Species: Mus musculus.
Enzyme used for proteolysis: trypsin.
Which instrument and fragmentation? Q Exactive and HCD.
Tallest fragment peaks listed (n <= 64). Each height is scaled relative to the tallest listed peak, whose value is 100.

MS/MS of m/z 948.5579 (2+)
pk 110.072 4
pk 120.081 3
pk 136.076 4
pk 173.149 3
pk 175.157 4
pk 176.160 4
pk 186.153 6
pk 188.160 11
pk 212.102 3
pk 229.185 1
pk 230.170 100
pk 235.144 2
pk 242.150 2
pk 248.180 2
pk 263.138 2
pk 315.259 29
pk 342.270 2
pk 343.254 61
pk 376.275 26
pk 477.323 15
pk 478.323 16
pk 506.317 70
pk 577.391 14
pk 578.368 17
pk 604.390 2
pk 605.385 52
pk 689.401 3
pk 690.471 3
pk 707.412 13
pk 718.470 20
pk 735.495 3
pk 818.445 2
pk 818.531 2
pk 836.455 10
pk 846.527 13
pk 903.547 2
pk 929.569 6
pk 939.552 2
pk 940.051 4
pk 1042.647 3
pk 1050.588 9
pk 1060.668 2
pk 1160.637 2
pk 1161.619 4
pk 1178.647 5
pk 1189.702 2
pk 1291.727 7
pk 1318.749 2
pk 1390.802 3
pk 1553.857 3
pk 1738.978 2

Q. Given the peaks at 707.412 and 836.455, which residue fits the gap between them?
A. Spacing 129.043 -> glutamate (E), residue mass 129.043.

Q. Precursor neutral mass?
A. With 1.00728 as the proton mass, (m/z − 1.00728) × 2 = 1895.101 Da.

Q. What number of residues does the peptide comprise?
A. It contains 12 residues.

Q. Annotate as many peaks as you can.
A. intact tag at 230.170 | b2 at 506.317 | b1 at 343.254 | b3 at 605.385 | a1 at 315.259 | y1 at 376.275 | b4 at 718.470 | y3 at 578.368 | a2 at 478.323 | y2 at 477.323 | a3 at 577.391 | b5 at 846.527 | y4 at 707.412 | y5 at 836.455 | y7 at 1050.588 | y9 at 1291.727 | b6-H2O at 929.569 | y8 at 1178.647 | y8-NH3 at 1161.619 | precursor-NH3 2+ at 940.051 | imm(Y) at 136.076 | y10 at 1390.802 | a4 at 690.471 | y11 at 1553.857 | y4-H2O at 689.401 | b7-H2O at 1042.647 | internal-YV at 263.138 | internal-YV-CO at 235.144 | b9 at 1318.749 | internal-IQ at 242.150 | b8 at 1189.702 | y5-H2O at 818.445 | precursor-H2O 2+ at 939.552 | y8-H2O at 1160.637 | a5 at 818.531 | b7 at 1060.668

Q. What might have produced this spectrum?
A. {"(tmt)-LYVIQTLEETTK(tmt)": "99%"}

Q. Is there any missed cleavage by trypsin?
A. Missed sites: 0.

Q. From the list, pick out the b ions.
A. b1, b2, b3, b4, b5, b7, b8 and b9.